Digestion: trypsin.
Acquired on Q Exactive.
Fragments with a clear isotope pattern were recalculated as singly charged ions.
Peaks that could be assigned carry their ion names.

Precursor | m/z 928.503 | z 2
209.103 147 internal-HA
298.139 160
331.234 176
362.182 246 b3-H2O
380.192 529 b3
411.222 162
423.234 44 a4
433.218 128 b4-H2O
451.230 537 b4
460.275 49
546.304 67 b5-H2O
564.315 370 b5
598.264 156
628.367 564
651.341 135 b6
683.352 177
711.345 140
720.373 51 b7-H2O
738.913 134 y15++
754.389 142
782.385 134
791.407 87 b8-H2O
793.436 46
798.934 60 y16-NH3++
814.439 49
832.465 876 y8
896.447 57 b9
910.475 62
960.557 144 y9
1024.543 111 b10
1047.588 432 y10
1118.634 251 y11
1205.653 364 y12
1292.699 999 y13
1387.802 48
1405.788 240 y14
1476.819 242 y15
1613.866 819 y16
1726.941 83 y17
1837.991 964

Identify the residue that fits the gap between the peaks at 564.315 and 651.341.
Taking the difference yields 87.026, in agreement with serine (S), residue mass 87.032.

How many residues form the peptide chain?
Residue count: 18.

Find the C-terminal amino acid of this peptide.
That is arginine (R).

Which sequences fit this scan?
EIHALSSASKPLAGFTAR (99%)

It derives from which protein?
Acyl-coenzyme A oxidase (NEMVEDRAFT_v1g237514, A7STV6), residues 399 to 416.

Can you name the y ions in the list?
y8, y9, y10, y11, y12, y13, y14, y15, y16 and y17.

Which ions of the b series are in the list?
b3, b4, b5, b6, b9 and b10.

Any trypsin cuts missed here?
There are none.